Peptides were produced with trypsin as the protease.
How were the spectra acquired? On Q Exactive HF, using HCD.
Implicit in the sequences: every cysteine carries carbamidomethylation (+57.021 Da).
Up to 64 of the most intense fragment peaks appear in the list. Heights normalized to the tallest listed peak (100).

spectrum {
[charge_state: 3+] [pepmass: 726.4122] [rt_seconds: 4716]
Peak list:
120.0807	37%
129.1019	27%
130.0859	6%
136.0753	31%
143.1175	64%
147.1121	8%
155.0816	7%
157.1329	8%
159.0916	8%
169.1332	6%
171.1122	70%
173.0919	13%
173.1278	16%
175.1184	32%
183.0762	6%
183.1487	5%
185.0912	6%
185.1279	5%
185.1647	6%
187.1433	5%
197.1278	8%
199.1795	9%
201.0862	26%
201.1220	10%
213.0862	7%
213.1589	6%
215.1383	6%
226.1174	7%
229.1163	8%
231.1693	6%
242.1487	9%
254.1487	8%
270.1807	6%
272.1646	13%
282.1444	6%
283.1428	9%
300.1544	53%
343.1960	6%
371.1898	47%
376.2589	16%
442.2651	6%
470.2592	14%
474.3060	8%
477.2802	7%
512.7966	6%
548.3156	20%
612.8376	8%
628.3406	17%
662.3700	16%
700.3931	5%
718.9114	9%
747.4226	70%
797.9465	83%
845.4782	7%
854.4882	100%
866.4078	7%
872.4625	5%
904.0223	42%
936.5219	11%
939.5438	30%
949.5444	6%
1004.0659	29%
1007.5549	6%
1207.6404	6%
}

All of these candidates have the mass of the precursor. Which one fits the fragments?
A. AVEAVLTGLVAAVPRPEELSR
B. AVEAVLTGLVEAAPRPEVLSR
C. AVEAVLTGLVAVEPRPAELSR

B = AVEAVLTGLVEAAPRPEVLSR. Matched b and y ion counts: 14 for A, 19 for B and 14 for C.

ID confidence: 99%
Fragment assignments:
y1 175.12
y4 474.31
y6 700.39
y8 2+ 477.28
y9 2+ 512.80
y10 2+ 548.32
y11 2+ 612.84
y12 2+ 662.37
y13 2+ 718.91
y14 2+ 747.42
y15 2+ 797.95
y17 2+ 904.02
y18 2+ 939.54
y19 2+ 1004.07
b2 171.11
b3 300.15
b4 371.19
b5 470.26
b9 854.49
y8-NH3 936.52
y9-NH3 1007.55
y11-NH3 1207.64
y16-H2O 2+ 845.48
b3-H2O 282.14
b19-H2O 2+ 949.54
a2 143.12
a4 343.20
a5 442.27
int. EA-CO 173.09
int. LS-CO 173.13
int. EA-H2O 183.08
int. VL-CO 185.16
int. LT-CO 187.14
int. LT-H2O 197.13
int. EA 201.09
int. LS 201.12
int. VL 213.16
int. LT 215.14
int. VE 229.12
int. GLV 270.18